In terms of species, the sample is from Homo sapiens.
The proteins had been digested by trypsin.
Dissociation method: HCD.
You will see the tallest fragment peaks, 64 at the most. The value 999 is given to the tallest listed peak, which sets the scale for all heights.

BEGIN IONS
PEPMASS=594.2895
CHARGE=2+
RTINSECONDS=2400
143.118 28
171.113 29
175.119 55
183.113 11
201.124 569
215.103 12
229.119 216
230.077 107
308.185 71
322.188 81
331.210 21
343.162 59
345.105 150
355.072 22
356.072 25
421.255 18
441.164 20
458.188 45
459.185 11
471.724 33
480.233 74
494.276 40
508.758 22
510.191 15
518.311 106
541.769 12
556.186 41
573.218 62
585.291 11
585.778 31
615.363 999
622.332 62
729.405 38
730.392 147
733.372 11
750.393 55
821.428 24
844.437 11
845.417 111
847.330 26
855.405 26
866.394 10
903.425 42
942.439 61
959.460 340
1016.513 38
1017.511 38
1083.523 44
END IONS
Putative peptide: DINDN(+0.98)PPVFR
Confidence: 99%
Elemental formula: C52H78N14O18 | Intensity explained: 84% | Residues the ladder does not order: D1-I2
Fragment annotation: 175.119 = y(1) | 201.124 = a(2) | 229.119 = b(2) | 230.077 = int. ND | 308.185 = y(5)(2+) | 322.188 = y(2) | 343.162 = b(3) | 345.105 = int. NDN(+0.98) | 421.255 = y(3) | 441.164 = b(4)-NH3 | 458.188 = b(4) | 471.724 = y(8)-NH3(2+) | 480.233 = y(8)(2+) | 518.311 = y(4) | 556.186 = b(5)-NH3 | 573.218 = b(5) | 585.778 = prec-NH3(2+) | 615.363 = y(5) | 730.392 = y(6) | 845.417 = y(7) | 866.394 = b(8) | 942.439 = y(8)-NH3 | 959.460 = y(8)